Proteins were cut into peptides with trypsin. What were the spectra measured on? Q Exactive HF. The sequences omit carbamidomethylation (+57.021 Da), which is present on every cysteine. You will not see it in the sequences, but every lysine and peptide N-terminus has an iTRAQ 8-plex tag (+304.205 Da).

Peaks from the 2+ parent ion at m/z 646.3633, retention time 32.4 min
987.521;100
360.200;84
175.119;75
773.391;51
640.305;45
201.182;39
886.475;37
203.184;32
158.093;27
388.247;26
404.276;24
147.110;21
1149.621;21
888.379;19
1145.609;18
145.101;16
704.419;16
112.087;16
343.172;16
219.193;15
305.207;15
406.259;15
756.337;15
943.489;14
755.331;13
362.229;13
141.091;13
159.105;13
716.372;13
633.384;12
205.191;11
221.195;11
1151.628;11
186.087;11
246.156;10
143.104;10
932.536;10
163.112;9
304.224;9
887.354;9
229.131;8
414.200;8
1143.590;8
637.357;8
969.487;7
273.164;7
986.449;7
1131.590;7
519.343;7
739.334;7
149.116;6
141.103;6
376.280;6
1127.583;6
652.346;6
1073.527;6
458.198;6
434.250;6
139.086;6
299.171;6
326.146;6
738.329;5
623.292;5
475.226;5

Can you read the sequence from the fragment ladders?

The precursor appears at m/z 646.3633 with charge 2+; its neutral mass is 1290.712 Da.

y ions read from the C-terminal end; the starting point is water plus a proton (19.018):
y1 175.119: +156.101 = R
y2 246.156: +71.037 = A
y3 360.200: +114.044 = N
y4 475.226: +115.026 = D
y? 716.372: +241.146 = a gap that may be L/I + Q (this step gives no order)
y? 773.391: +57.019 = G
y? 886.475: +113.084 = L/I
Difference between MH+ and the last y ion: 405.24 = T with the terminal +304.21

With a proton (1.007) as the starting point, the b ladder from the N-terminus reads:
b1 406.259: +405.252 = T with the terminal +304.21
b2 519.343: +113.084 = L/I
b? 633.384: +114.041 = a mass that would fit N, or G + G
b? 704.419: +71.035 = A
b? 932.536: +228.117 = a gap that may be D + L/I, or E + V (this step gives no order)
Taking water and the last b ion from MH+ leaves 341.17 = a gap that this step does not resolve

Between the cleavages of b 633.384 and y 716.372, by the precursor mass: 57.03 = G
Between the cleavages of b 704.419 and y 475.226, by the precursor mass: 113.08 = L/I

The peptide matched here is TLGGALDNAR; its mass is calculated as 1290.720 Da. These steps cannot tell L from I.

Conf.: very high
Fragment ions:
112.087: imm R-NH3
158.093: y1-NH3
175.119: y1
186.087: GGA internal
229.131: y2-NH3
246.156: y2
299.171: LGGA internal
343.172: y3-NH3
360.200: y3
406.259: b1
414.200: ALDN internal
458.198: y4-NH3
475.226: y4
519.343: b2
633.384: b4
637.357: precursor-H2O(2+)
704.419: b5
716.372: y7
773.391: y8
886.475: y9
932.536: b7